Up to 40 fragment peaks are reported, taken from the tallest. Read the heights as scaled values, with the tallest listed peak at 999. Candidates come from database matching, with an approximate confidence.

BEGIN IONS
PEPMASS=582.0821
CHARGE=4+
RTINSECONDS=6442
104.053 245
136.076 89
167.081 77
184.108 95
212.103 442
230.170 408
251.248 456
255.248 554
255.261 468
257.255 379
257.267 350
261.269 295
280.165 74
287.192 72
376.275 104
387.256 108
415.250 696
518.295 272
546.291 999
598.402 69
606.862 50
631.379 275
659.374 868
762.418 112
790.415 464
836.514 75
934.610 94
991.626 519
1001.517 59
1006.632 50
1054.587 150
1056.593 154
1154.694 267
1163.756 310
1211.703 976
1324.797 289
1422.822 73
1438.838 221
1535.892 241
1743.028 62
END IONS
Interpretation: (tmt)-GQMLMPNIGYGSNK(tmt)K(tmt)
ID confidence: secure, 99%
Modified residues: a TMT 6/10/11-plex tag on the N-terminus, a TMT 6/10/11-plex tag on K14 and a TMT 6/10/11-plex tag on K15
Formula: C94[13C]12H176N23[15N]3O27S2
Share of listed intensity explained: 68%
Order taken from the database: S12-K14
Marked peaks: 376.28 (y1+) | 934.61 (y4+) | 991.63 (y5+) | 1154.69 (y6+) | 1211.70 (y7+) | 1324.80 (y8+) | 1438.84 (y9+) | 1535.89 (y10+) | 287.19 (b1+) | 415.25 (b2+) | 546.29 (b3+) | 659.37 (b4+) | 790.42 (b5+) | 1001.52 (b7+) | 387.26 (a2+) | 518.30 (a3+) | 631.38 (a4+) | 762.42 (a5+) | 184.11 (internal PN-CO) | 212.10 (internal PN) | 104.05 (imm. M) | 136.08 (imm. Y) | 230.17 (whole tag)

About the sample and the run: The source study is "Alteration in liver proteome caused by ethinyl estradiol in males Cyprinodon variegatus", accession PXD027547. The biological source of the sample is Cyprinodon variegatus. The sample: run type: fraction series; material: liver; sex: male; TMT mix: 5 ethinyl estradiol 100 ng/L pools and 5 solvent control (DMSO) pools; time: 7 days exposure. Proteins were proteolysed with trypsin. The instrument was LTQ Orbitrap Elite.